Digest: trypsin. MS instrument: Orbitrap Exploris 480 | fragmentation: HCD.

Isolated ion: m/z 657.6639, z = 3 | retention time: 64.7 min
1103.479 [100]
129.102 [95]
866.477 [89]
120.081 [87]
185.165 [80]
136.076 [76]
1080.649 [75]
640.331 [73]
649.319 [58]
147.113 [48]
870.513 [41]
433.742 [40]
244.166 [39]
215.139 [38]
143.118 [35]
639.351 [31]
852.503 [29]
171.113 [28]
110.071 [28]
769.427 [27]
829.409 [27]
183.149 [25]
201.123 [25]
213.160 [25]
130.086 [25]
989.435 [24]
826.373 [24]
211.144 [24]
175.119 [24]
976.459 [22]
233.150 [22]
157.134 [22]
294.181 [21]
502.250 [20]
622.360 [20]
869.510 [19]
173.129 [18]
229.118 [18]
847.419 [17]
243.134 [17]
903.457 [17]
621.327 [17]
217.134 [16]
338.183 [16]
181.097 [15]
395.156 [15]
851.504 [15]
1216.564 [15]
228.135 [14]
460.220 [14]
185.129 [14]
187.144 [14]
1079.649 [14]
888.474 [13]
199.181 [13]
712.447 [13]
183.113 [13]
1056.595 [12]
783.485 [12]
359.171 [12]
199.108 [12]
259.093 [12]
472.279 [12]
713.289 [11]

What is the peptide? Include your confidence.
- KIDYEPTEEPFNTLFK | 99%

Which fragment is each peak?
imm F 120.081; y1-H2O 129.102; y1-NH3 130.086; imm Y 136.076; y1 147.113; y2 294.181; int. PFN 359.171; y7++ 433.742; int. PFNT 460.220; a5 621.327; y5 622.360; b5 649.319; y6 769.427; b7-H2O 829.409; b7 847.419; y7 866.477; b8 976.459